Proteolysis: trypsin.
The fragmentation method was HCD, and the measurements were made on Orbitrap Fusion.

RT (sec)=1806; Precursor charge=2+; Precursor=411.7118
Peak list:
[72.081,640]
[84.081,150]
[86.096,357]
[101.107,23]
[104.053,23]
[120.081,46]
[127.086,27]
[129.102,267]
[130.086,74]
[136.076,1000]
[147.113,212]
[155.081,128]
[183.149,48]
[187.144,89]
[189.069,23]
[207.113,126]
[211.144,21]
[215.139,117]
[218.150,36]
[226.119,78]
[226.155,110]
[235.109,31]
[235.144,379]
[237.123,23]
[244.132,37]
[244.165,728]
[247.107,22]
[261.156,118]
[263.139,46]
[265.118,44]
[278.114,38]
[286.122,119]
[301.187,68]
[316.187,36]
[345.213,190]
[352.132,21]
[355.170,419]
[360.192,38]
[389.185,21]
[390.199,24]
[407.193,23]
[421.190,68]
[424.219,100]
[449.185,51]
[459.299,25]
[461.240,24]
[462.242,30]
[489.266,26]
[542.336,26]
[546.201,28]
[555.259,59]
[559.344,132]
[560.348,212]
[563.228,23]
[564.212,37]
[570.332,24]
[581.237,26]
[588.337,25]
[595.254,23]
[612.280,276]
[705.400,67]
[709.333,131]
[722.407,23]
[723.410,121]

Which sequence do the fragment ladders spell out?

The precursor m/z of 411.7118 at charge 2+ translates to a neutral mass of 821.409 Da.

y fragments, read from the C-terminus, starting with one water and one proton (19.018):
y1 147.113: +128.095 = K
y2 261.156: +114.043 = N
y3 424.219: +163.063 = Y
y4 555.259: +131.040 = M
y5 612.280: +57.021 = G
y6 709.333: +97.053 = P
Remainder from the last y ion to MH+: 113.08 = L/I

The sequence assigned to this spectrum is LPGMYNK, and its computed mass is 821.411 Da. Caveat: nothing in these steps tells L from I.

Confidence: high
Matched peaks:
84.081 → imm K-NH3
86.096 → imm L/I
101.107 → imm K
104.053 → imm M
129.102 → y1-H2O
130.086 → y1-NH3
136.076 → imm Y
147.113 → y1
183.149 → a2
211.144 → b2
244.132 → y2-NH3
261.156 → y2
286.122 → int(PGM)
352.132 → int(GMY)
355.170 → y6^2
407.193 → y3-NH3
424.219 → y3
449.185 → int(PGMY)
555.259 → y4
563.228 → int(PGMYN)
595.254 → y5-NH3
612.280 → y5
709.333 → y6